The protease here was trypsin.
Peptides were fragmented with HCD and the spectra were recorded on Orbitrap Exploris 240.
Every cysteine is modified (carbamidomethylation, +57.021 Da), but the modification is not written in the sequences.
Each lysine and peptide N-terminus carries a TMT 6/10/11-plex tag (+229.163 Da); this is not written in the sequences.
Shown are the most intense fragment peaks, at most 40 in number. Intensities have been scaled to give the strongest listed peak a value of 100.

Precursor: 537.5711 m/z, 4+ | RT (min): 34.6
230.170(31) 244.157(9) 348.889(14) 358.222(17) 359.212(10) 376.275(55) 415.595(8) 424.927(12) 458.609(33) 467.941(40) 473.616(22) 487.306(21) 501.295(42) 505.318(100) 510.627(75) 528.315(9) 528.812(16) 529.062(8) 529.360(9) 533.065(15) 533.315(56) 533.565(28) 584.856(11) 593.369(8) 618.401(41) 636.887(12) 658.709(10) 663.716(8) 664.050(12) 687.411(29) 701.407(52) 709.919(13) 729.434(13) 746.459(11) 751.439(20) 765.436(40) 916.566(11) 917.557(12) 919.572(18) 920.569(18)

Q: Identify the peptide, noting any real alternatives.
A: RAEKELSEQIEK (high, 99%)

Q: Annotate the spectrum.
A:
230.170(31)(tag ion) 244.157(9)(y2-H2O++) 348.889(14)(?) 358.222(17)(b5+++) 359.212(10)(?) 376.275(55)(y1) 415.595(8)(?) 424.927(12)(b7+++) 458.609(33)(?) 467.941(40)(b8+++) 473.616(22)(?) 487.306(21)(y2-H2O) 501.295(42)(?) 505.318(100)(y2) 510.627(75)(b9+++) 528.315(9)(b5-NH3++) 528.812(16)(?) 529.062(8)(?) 529.360(9)(?) 533.065(15)(p-H2O++++) 533.315(56)(p-NH3++++) 533.565(28)(p-NH3++++ isotope) 584.856(11)(b6-NH3++) 593.369(8)(b6++) 618.401(41)(y3) 636.887(12)(b7++) 658.709(10)(?) 663.716(8)(?) 664.050(12)(?) 687.411(29)(?) 701.407(52)(b8++) 709.919(13)(?) 729.434(13)(y4-NH3) 746.459(11)(y4) 751.439(20)(?) 765.436(40)(b9++) 916.566(11)(?) 917.557(12)(?) 919.572(18)(?) 920.569(18)(?)

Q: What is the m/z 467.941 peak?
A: The ion b8+++ gives the peak at m/z 467.941; it corresponds to the first 8 residues (RAEKELSE), charge 3+.

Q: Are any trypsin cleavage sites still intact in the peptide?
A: Missed after R1 and K4; count 2.

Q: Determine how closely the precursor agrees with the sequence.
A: The computed m/z is 537.5714; the error is therefore -0.6 ppm.

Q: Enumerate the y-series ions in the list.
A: y1, y2, y3 and y4.